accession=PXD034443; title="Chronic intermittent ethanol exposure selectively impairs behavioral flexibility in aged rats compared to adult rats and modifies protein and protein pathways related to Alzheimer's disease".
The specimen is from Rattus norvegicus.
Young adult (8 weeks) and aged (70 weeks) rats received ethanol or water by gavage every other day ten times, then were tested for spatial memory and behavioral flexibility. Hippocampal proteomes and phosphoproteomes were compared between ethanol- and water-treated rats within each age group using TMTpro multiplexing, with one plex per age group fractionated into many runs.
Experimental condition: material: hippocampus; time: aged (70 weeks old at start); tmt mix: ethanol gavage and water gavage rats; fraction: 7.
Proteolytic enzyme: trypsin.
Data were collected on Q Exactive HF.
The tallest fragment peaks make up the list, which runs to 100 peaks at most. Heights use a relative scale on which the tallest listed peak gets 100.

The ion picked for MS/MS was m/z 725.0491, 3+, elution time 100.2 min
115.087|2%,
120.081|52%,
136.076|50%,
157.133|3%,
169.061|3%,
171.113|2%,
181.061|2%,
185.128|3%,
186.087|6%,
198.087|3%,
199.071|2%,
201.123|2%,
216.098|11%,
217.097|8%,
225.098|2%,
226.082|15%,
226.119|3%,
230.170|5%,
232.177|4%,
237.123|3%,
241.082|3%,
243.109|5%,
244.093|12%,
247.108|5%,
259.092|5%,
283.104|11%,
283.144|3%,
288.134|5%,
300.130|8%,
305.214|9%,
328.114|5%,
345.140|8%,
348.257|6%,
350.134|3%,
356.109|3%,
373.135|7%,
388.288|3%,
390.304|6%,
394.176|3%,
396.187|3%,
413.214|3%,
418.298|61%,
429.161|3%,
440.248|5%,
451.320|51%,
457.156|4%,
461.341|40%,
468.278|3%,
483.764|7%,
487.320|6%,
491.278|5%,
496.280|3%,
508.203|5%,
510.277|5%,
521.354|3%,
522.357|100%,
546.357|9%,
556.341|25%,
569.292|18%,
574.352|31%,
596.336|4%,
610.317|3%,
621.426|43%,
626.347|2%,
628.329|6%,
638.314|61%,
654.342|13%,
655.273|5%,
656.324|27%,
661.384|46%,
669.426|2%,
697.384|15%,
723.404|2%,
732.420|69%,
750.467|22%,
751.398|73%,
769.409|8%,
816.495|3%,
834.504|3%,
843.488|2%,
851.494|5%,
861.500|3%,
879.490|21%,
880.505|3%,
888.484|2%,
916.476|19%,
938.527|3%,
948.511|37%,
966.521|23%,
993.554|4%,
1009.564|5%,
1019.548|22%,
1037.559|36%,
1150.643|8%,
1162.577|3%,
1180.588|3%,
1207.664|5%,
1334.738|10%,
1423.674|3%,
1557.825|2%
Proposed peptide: [+304.2071]-LC[+47.9847]SLFYTNEEVAK[+304.2071]
ID confidence: 90%
Modified residues: a TMTpro tag on the N-terminus, trioxidation on C2 and a TMTpro tag on K13 | Chemical formula: C84[13C]14H155N17[15N]4O31S | Monoisotopic mass: 2172.1270 Da | Matched intensity: 53% | From protein: Matrin-3 (Matr3, P43244) | Neutral mass: 2172.125 Da | Stretches of unproven order: Y6-T7, N8-E9
Marked peaks: Imm-F = 120.081; Imm-Y = 136.076; int. VA = 171.113; int. TN-H2O = 198.087; int. SL = 201.123; int. TN = 216.098; int. NE-H2O = 226.082; int. EE-H2O = 241.082; int. NE = 244.093; int. EE = 259.092; tag ion = 305.214; int. TNE = 345.140; int. NEE = 373.135; a1+ = 390.304; b1+ = 418.298; y1+ = 451.320; int. YTNE = 508.203; y2+ = 522.357; b2+ = 569.292; y3+ = 621.426; a3+ = 628.329; b3-H2O+ = 638.314; b3+ = 656.324; y4+ = 750.467; b4-H2O+ = 751.398; b4+ = 769.409; y5-H2O+ = 861.500; a5+ = 888.484; b5+ = 916.476; y6+ = 993.554; b7-H2O+ = 1162.577; b7+ = 1180.588; b9+ = 1423.674